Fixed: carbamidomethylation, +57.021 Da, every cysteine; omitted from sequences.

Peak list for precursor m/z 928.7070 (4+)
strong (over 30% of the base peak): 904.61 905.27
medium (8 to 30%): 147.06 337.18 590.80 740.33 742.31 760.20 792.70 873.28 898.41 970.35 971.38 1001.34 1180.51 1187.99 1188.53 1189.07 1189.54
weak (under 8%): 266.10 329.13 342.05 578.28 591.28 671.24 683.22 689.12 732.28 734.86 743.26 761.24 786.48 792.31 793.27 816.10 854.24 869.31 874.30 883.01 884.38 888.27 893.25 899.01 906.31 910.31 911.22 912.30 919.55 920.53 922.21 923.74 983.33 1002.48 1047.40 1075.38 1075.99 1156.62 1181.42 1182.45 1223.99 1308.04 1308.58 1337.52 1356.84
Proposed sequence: EEETEAAIGAPPAAPEGPETKPVLM[+15.9949]PLTEGPGAEGPR
Assignment confidence: 90%
Chemical formula: C160H255N41O58S; Calculated mass: 3710.7985 Da; Explained intensity: 52%; Bonds covered: 12 of 36; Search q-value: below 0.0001; Species: Mus musculus; Neutral mass: 3710.799 Da; Residues whose order the peaks leave open: E1-A6, G9-A10, P11-A14, P15-T20, K21-M25, P26-L27, P31-E34, G35-R37
Labelled peaks: y3 (329.13) | y7 (683.22) | y7++ (342.05) | y8 (740.33) | y9 (869.31) | y10 (970.35) | y12 (1180.51) | y12++ (590.80) | y17++ (883.01) | y23++ (1188.53) | y23+++ (792.70) | y27+++ (904.61) | b6 (689.12) | b7 (760.20) | b8 (873.28) | b10 (1001.34) | b14 (1337.52) | y27-H2O+++ (898.41) | b6-H2O (671.24) | b7-H2O (742.31) | b10-H2O (983.33) | b7 13C (761.24) | b8 13C (874.30) | y10 13C (971.38) | b10 13C (1002.48) | y12 13C (1181.42)

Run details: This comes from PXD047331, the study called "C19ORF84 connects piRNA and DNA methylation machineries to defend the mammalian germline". Taxon: Mus musculus. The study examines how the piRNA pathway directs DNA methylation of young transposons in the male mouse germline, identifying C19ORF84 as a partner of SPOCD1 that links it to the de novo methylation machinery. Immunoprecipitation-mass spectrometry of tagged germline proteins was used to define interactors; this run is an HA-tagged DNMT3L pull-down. Digestion protease: trypsin. Peptides were fragmented with HCD and the spectra were recorded on Orbitrap Fusion Lumos. Low-resolution MS/MS; allow 0.5 m/z on fragment masses.